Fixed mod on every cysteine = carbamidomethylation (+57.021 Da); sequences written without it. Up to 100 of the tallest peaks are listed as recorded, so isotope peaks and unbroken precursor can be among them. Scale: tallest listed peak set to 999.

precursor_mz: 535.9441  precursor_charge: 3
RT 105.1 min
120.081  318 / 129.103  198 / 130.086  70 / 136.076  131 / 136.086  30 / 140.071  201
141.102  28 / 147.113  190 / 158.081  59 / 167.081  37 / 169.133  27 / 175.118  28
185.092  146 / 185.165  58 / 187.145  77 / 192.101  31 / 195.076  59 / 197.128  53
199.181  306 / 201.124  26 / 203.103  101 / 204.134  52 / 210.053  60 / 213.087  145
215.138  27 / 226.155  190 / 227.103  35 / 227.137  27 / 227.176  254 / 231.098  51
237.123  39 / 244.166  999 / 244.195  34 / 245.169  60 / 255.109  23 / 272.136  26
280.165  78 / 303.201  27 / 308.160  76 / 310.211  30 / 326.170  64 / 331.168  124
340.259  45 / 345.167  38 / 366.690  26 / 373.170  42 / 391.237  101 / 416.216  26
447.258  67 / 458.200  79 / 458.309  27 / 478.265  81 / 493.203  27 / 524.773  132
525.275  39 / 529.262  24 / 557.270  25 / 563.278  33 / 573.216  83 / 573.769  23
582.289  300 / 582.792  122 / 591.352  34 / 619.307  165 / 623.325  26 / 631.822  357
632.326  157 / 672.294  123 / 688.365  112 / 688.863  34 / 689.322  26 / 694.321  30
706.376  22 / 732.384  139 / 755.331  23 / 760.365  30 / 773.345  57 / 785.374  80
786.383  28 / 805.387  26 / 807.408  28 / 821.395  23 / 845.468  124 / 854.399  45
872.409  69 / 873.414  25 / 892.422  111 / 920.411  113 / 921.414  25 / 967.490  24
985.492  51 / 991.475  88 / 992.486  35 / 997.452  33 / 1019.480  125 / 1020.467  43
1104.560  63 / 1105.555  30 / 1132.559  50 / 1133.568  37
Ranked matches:
* ETLVDRADDLSFPK, 99%
Mods: none
Monoisotopic mass: 1604.8046 Da
Precursor mass error: +3.7 ppm
Share of listed intensity explained: 47%
Cleavages seen: 10 of 13
Source protein: Pyruvate carboxylase 1 (pyc-1, O17732)
Organism: Caenorhabditis elegans
Neutral mass: 1604.810 Da
Order not shown by the fragments: E1-T2, R6-D8
Labelled peaks: Imm-F 120.081, y(1)-H2O 129.103, y(1)-NH3 130.086, y(1) 147.113, a(2) 203.103, b(2)-H2O 213.087, y(2)-H2O 226.155, y(2)-NH3 227.137, b(2) 231.098, y(2) 244.166, y(2) M+1 245.169, b(3)-H2O 326.170, y(3) 391.237, internal DRAD 458.200, y(4) 478.265, y(9)²⁺ 524.773, y(9)²⁺ M+1 525.275, y(10)-NH3²⁺ 573.769, y(10)²⁺ 582.289, y(10)²⁺ M+1 582.792, y(5) 591.352, y(11)²⁺ 631.822, y(11)²⁺ M+1 632.326, y(12)²⁺ 688.365, y(12)²⁺ M+1 688.863, y(6) 706.376, b(9)-H2O 997.452

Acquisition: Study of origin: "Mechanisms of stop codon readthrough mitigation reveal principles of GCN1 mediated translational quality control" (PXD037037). Species listed for the study: Caenorhabditis elegans and Homo sapiens. Digestion: trypsin. MS2 spectra: HCD, acquired on Q Exactive HF.